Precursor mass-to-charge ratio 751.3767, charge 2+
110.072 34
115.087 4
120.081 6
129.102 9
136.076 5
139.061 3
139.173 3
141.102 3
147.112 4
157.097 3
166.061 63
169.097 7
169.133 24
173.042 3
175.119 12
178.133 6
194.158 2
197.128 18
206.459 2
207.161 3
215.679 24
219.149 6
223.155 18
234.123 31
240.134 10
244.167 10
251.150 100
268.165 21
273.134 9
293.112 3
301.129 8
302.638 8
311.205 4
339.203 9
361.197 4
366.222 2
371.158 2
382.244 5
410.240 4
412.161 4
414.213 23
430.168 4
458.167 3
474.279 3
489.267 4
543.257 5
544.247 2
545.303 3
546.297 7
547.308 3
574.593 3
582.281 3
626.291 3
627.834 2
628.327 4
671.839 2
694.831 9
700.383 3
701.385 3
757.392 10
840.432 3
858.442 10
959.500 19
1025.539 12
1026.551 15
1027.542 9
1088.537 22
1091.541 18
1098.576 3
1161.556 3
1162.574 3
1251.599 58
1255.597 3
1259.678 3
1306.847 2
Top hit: IHYETTGPEIWR
Conf.: 99%
PTMs: none
Elemental formula: C69H100N18O20
Theoretical neutral mass: 1500.7361 Da
Intensity explained: 46%
Cleavages seen: 10 of 11
Organism: Brachypodium distachyon
Measured neutral mass: 1500.739 Da
Peak assignments:
251.15 b2
1251.60 y10
110.07 Imm-H
414.21 b3
1088.54 y9
959.50 y8
223.16 a2
175.12 y1
757.39 y6
858.44 y7
273.13 HY-CO internal
694.83 y11++
301.13 HY internal
136.08 Imm-Y
543.26 b4
361.20 y2
626.29 b5-H2O
474.28 y3
293.11 YE internal
700.38 y5
840.43 y7-H2O

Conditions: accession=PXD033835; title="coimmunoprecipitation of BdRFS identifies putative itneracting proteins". Sampled organism(s): Brachypodium distachyon. The sample: material: leaf; health: healthy; extract: co-immunoprecipitation eluate, in-gel trypsin digest. The proteins were cleaved with trypsin. MS instrument: Q Exactive HF | fragmentation: HCD.